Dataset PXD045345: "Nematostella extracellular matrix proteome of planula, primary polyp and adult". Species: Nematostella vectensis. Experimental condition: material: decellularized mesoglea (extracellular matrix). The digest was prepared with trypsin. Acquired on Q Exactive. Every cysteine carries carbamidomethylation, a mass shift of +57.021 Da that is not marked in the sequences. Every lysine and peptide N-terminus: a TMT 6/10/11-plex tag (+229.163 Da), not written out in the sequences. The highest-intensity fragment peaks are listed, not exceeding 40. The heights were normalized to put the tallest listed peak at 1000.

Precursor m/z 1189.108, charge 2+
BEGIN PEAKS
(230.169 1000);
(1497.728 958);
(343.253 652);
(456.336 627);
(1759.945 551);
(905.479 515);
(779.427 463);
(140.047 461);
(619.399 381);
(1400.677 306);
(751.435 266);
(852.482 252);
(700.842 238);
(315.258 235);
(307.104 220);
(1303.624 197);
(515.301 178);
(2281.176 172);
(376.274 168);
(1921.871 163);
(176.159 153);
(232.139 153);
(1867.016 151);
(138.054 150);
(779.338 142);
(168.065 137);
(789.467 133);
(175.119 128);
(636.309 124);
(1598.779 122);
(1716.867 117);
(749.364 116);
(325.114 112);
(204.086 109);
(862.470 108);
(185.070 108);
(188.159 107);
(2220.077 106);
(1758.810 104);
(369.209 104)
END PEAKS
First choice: LLYCTPPPGEDAVVFQEGR
Certainty: 99%
Calculated monoisotopic mass: 2376.1987 Da
Intensity explained: 65%
Bond coverage: 11 of 18
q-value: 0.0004
Source protein: Large subunit GTPase 1 homolog (NEMVEDRAFT_v1g166699, A7S5J2)
Location: 525-543
Measured neutral mass: 2376.201 Da
Residues whose order the peaks leave open: P8-D11, A12-V14, F15-E17
Ions assigned: y1 = 175.119, y2 = 232.139, y5 = 636.309, y8 = 905.479, y12 = 1303.624, y13 = 1400.677, y13^2 = 700.842, y14 = 1497.728, y14^2 = 749.364, y15 = 1598.779, y16 = 1758.810, y17 = 1921.871, b1 = 343.253, b2 = 456.336, b3 = 619.399, b4 = 779.427, b5-H2O = 862.470, a1 = 315.258, a4 = 751.435, cleaved tag = 230.169